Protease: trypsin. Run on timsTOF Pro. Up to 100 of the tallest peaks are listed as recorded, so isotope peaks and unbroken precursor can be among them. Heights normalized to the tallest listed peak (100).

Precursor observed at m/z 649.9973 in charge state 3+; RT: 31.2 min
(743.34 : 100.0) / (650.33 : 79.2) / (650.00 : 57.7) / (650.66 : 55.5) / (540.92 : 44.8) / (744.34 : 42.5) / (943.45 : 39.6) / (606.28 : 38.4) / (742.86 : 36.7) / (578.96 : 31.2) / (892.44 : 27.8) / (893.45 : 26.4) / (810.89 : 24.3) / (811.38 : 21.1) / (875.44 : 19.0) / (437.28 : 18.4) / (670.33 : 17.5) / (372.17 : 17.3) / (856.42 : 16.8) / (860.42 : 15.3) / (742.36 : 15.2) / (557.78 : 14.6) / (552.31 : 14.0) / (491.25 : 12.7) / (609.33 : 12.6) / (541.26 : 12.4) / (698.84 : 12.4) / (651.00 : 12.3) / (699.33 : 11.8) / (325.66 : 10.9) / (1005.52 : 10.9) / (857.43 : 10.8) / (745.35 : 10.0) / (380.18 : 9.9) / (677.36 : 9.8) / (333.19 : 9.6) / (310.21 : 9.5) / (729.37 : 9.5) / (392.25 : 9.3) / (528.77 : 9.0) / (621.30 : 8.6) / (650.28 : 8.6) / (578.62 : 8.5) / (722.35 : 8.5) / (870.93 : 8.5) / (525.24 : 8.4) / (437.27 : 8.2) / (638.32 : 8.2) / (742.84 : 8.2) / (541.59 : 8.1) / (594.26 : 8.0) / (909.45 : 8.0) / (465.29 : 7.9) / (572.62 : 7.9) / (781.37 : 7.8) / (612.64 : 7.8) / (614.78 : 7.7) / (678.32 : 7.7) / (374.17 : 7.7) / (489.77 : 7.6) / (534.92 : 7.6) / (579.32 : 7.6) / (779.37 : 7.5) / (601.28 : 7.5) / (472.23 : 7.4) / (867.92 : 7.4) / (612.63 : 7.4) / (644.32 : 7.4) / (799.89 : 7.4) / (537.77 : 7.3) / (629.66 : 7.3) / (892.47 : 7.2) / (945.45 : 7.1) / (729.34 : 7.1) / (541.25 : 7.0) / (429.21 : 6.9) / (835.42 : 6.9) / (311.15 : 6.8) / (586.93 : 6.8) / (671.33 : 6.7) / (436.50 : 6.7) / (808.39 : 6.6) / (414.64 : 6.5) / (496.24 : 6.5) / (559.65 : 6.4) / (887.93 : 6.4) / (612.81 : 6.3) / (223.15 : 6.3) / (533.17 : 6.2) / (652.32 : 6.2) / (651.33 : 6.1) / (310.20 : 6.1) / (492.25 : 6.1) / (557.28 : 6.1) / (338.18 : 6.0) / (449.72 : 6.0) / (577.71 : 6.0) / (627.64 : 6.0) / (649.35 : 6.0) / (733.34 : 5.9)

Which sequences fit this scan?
{"LTIHSGPEGLSIHDGTWK": "very strong, 99%"}

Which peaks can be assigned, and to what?
310.21 = b3-H2O | 333.19 = y2 | 372.17 = y6 2+ | 437.28 = a4 | 465.29 = b4 | 472.23 = y8 2+ | 491.25 = y4 | 528.77 = y9 2+ | 537.77 = b11-H2O 2+ | 540.92 = y15 3+ | 541.26 = y15 3+ 13C | 552.31 = b5 | 557.28 = y10 2+ | 578.62 = y16 3+ | 606.28 = y5 | 609.33 = b6 | 644.32 = precursor-NH3 3+ | 650.00 = precursor 3+ | 650.33 = precursor 3+ 13C | 650.66 = precursor 3+ 13C2 | 651.00 = precursor 3+ 13C3 | 670.33 = y12 2+ | 698.84 = y13 2+ | 729.37 = b14 2+ | 733.34 = y14-H2O 2+ | 742.36 = y14 2+ | 743.34 = y6 | 744.34 = y6 13C | 745.35 = y6 13C2 | 808.39 = b16 2+ | 810.89 = y15 2+ | 835.42 = b8 | 856.42 = y7 | 857.43 = y7 13C | 892.44 = b17-H2O 2+ | 909.45 = y17-NH3 2+ | 943.45 = y8 | 1005.52 = b10